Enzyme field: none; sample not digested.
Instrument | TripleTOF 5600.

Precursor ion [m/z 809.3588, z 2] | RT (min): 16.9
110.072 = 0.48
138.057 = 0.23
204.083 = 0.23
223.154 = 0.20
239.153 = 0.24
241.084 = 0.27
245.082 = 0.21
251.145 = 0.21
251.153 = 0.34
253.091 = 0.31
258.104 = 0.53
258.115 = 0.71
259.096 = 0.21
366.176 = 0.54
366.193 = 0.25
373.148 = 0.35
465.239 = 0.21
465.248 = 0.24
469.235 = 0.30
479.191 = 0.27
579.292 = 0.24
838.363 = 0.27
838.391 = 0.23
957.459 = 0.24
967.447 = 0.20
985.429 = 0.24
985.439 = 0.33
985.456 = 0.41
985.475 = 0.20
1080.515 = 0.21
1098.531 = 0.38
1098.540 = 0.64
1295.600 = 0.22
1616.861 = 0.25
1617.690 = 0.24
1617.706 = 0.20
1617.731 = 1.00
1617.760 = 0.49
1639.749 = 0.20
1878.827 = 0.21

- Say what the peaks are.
  b2 251.153, b3 366.176, b4 465.248, b5 579.292, b8 838.363, b9 985.439, b10 1098.531, y2-H2O 258.104, y2-NH3 259.096, b9-H2O 967.447, b10-H2O 1080.515, a2 223.154, p 1617.706, imm. H 110.072

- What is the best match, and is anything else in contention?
  LHDVNSDGFLDEQE
Probability correct: 99%

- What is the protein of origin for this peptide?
  Nucleobindin-2 (NUCB2, P80303), residues 252 to 265.

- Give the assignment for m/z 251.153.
  It is b2 at m/z 251.153: the first 2 residues (LH), charge 1+.